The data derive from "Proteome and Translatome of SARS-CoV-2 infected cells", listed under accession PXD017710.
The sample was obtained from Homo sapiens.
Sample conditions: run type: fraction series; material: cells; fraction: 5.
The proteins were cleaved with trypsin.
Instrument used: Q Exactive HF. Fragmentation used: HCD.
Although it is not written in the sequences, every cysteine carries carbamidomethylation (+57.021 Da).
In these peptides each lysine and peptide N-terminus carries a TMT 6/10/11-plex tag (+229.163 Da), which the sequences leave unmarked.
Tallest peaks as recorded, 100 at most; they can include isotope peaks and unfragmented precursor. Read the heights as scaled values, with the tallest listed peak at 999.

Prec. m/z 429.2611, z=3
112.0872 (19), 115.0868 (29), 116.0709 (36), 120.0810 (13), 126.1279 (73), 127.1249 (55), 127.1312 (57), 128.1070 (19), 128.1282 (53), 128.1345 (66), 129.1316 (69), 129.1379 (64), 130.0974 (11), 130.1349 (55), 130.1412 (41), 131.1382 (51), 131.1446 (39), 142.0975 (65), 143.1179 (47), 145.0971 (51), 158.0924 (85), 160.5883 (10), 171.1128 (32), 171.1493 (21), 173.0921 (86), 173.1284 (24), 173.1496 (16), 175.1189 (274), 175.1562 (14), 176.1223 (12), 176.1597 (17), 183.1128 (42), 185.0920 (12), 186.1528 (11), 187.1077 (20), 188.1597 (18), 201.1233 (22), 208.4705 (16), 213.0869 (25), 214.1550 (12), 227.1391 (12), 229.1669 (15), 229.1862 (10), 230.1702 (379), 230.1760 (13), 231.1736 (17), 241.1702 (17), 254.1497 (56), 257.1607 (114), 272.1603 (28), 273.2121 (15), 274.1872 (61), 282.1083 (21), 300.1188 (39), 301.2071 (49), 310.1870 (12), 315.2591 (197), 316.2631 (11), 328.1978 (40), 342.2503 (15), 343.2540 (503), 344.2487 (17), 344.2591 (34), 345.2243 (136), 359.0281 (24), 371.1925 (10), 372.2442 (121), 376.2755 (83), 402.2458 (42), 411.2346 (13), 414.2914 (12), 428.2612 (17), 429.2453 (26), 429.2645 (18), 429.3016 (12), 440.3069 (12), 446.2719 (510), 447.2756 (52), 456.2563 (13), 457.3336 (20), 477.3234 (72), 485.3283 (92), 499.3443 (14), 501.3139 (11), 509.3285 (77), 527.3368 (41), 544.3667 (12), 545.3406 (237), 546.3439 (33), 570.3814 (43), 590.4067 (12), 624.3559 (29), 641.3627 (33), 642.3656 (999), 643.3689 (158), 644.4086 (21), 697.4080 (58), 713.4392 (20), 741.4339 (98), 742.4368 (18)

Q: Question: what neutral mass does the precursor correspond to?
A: 1284.761 Da. Working: subtract the proton mass 1.00728 from the m/z, then multiply by 3.

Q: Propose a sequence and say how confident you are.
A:
- LPSDVVTAVR (near certain, 99%)

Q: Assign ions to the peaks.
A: y1 = 175.1189, y2 = 274.1872, y3 = 345.2243, y4 = 446.2719, y5 = 545.3406, y6 = 644.4086, b1 = 343.2540, b2 = 440.3069, b3 = 527.3368, b4 = 642.3656, b5 = 741.4339, y1-NH3 = 158.0924, y2-NH3 = 257.1607, y3-NH3 = 328.1978, y4-H2O = 428.2612, b3-H2O = 509.3285, b4-H2O = 624.3559, a1 = 315.2591, a3 = 499.3443, a5 = 713.4392, internal AV-CO = 143.1179, internal TA-CO = 145.0971, internal AV = 171.1128, internal TA = 173.0921, internal VT-CO = 173.1284, internal VT-H2O = 183.1128, internal PS = 185.0920, internal VT = 201.1233, internal VTA-H2O = 254.1497, internal VTA = 272.1603, internal PSD-H2O = 282.1083, internal PSD = 300.1188, R-NH3 immonium = 112.0872, intact tag = 230.1702, tag reporter = 126.1279, tag reporter = 127.1249, tag reporter = 127.1312, tag reporter = 128.1282, tag reporter = 128.1345, tag reporter = 129.1316, tag reporter = 129.1379, tag reporter = 130.1349, tag reporter = 130.1412, tag reporter = 131.1382, tag reporter = 131.1446, y1 isotope = 176.1223, intact tag isotope = 231.1736, a1 isotope = 316.2631, b1 isotope = 344.2591, y4 isotope = 447.2756, y5 isotope = 546.3439, b4 isotope = 643.3689, b5 isotope = 742.4368